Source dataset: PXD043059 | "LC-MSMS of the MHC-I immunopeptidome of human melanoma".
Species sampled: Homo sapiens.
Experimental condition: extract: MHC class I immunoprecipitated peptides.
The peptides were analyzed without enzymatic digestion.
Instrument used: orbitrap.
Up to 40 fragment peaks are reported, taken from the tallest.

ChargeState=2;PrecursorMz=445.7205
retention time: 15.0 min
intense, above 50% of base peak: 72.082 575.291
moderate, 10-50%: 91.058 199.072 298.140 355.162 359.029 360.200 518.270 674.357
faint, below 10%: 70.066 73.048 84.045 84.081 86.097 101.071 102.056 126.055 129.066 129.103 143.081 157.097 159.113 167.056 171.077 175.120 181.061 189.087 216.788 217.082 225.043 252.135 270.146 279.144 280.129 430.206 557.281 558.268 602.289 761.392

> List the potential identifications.
ESVGASGQR
How sure: secure

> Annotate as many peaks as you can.
y1	175.120
y3	360.200
y5	518.270
y6	575.291
y7	674.357
y8	761.392
b2	217.082
y4-NH3	430.206
y6-H2O	557.281
y6-NH3	558.268
y6-H2O++	279.144
b2-H2O	199.072
b3-H2O	298.140
b4-H2O	355.162
a1	102.056
a2	189.087
GA internal	129.066
VG-CO internal	129.103
VG internal	157.097
immonium V	72.082
immonium E-H2O	84.045
immonium Q	101.071

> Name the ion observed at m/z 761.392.
The ion at m/z 761.392 is y8, corresponding to the last 8 residues (SVGASGQR), charge 1+.

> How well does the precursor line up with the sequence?
With a calculated m/z of 445.7200, the error comes to +1.2 ppm.